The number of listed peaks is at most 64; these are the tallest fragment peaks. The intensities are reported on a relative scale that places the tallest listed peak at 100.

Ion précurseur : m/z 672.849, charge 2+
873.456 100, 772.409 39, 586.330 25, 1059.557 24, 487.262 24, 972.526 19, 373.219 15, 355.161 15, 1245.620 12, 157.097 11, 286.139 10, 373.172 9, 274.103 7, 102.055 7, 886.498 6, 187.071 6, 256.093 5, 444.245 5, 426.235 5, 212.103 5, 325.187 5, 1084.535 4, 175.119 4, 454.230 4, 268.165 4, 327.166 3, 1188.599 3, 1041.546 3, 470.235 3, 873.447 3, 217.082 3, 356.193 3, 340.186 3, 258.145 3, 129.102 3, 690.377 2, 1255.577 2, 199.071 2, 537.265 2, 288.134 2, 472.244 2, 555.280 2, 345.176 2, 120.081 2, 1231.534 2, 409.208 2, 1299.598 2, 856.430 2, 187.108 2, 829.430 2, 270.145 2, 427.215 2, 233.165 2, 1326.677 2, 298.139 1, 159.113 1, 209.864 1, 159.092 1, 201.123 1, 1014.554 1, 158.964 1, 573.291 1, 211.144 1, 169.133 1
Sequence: VGESVTWVNPTR
Confidence: 0.99
Molecular formula: C59H93N17O19; Theoretical neutral mass: 1343.6834 Da; Matched intensity: 86%; Bond coverage: 10 of 11; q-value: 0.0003; Residues the ladder does not order: P10-T11
Peak identities: y1 (175.119) | y3 (373.219) | y4 (487.262) | y5 (586.330) | y6 (772.409) | y7 (873.456) | y8 (972.526) | y9 (1059.557) | y10 (1188.599) | y11 (1245.620) | b2 (157.097) | b3 (286.139) | b4 (373.172) | b5 (472.244) | b6 (573.291) | y3-NH3 (356.193) | y4-NH3 (470.235) | y7-NH3 (856.430) | y9-H2O (1041.546) | b4-H2O (355.161) | b5-H2O (454.230) | b6-H2O (555.280) | a2 (129.102) | a3 (258.145) | a4 (345.176) | a5 (444.245) | internal SV-CO (159.113) | internal GE (187.071) | internal SV (187.108) | internal ES-H2O (199.071) | internal VT (201.123) | internal NP (212.103) | internal ES (217.082) | internal GES-H2O (256.093) | internal GES (274.103) | internal TW (288.134) | imm E (102.055) | imm W (159.092)

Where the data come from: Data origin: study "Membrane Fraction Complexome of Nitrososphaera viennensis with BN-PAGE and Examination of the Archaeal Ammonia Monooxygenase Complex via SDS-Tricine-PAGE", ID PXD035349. The biological material was derived from Nitrososphaera viennensis EN76. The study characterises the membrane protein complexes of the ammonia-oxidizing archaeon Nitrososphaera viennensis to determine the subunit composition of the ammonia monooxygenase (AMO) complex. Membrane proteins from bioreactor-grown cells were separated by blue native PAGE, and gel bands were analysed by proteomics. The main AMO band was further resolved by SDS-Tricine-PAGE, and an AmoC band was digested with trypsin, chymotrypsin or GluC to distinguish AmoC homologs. Recorded for this sample: strain: EN76; material: membrane fraction; medium: freshwater medium with ammonium chloride and pyruvate; setting: continuous bioreactor culture; extract: n-dodecyl-beta-D-maltoside solubilised membrane proteins, gel bands. Peptides were generated by digestion with trypsin. MS/MS acquired on Q Exactive HF. Fragment peaks have been charge-reduced to 1+ wherever their charge could be determined.